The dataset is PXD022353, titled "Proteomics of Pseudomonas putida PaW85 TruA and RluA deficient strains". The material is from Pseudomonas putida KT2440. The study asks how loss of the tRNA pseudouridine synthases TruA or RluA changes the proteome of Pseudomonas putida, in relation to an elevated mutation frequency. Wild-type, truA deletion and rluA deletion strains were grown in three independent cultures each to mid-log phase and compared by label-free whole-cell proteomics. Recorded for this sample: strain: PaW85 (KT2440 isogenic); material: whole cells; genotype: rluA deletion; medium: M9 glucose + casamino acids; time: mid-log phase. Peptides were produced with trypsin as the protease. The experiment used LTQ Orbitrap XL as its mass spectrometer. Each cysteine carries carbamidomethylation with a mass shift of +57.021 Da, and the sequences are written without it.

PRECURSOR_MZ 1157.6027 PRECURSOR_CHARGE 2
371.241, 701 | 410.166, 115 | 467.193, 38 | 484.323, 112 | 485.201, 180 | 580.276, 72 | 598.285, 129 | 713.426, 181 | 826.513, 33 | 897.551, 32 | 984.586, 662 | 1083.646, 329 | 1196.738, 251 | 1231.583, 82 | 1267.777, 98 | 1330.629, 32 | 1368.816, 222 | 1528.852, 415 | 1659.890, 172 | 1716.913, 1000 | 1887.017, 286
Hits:
* DGPSAGIGMCTALVSALTQIPVR (90%)
PTMs: only the fixed ones | Chemical formula: C98H168N28O32S2 | Error: +3.8 ppm | Intensity explained: 98% | Bonds covered: 15 of 22 | Protein's organism: Pseudomonas putida | Observed mass: 2313.191 Da | Residues whose order the peaks leave open: D1-A5, T18-Q19, P21-R23
Annotated peaks:
| m/z | ion |
|---|---|
| 371.241 | y3 |
| 484.323 | y4 |
| 713.426 | y6 |
| 826.513 | y7 |
| 897.551 | y8 |
| 984.586 | y9 |
| 1083.646 | y10 |
| 1196.738 | y11 |
| 1267.777 | y12 |
| 1368.816 | y13 |
| 1528.852 | y14 |
| 1659.890 | y15 |
| 1716.913 | y16 |
| 1887.017 | y18 |
| 485.201 | b6 |
| 598.285 | b7 |
| 1330.629 | b14 |
| 410.166 | b5-H2O |
| 467.193 | b6-H2O |
| 580.276 | b7-H2O |